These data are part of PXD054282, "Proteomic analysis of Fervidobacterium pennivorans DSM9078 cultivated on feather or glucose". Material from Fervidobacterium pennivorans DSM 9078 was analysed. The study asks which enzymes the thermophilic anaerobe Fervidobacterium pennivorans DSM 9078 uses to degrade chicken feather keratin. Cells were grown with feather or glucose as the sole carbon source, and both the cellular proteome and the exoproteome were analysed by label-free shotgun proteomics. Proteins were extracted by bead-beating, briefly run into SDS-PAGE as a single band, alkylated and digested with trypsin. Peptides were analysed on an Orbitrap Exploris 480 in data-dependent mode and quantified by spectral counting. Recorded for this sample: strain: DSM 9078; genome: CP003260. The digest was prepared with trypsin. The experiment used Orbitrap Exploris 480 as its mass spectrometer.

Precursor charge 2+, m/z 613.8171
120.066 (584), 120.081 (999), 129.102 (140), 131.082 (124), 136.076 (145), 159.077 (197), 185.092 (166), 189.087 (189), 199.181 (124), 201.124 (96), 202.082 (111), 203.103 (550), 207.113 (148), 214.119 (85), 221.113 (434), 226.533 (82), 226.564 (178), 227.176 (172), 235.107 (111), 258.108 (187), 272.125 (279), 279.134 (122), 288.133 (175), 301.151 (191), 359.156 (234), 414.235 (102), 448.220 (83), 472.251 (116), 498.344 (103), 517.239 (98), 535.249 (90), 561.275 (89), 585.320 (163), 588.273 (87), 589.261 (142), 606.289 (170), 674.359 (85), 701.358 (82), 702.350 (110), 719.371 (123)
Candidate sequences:
  ASFSNVLLSSTT - highly likely
Modifications: none; Molecular formula: C53H87N13O20; Calculated mass: 1225.6190 Da; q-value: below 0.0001; Taxon: Fervidobacterium pennivorans; Termini: one end was not made by the enzyme; Residues whose order the peaks leave open: A1-S2, F3-V6, L8-S10
Labelled peaks: 120.066 -> y1 | 221.113 -> y2 | 159.077 -> b2 | 606.289 -> b6 | 719.371 -> b7 | 203.103 -> y2-H2O | 288.133 -> b3-H2O | 588.273 -> b6-H2O | 589.261 -> b6-NH3 | 701.358 -> b7-H2O | 702.350 -> b7-NH3 | 131.082 -> a2 | 189.087 -> internal ST | 199.181 -> internal LL-CO | 201.124 -> internal LS | 202.082 -> internal SN | 207.113 -> internal SF-CO | 214.119 -> internal NV | 227.176 -> internal LL | 235.107 -> internal SF | 301.151 -> internal SNV | 414.235 -> internal SNVL | 448.220 -> internal FSNV | 120.081 -> F immonium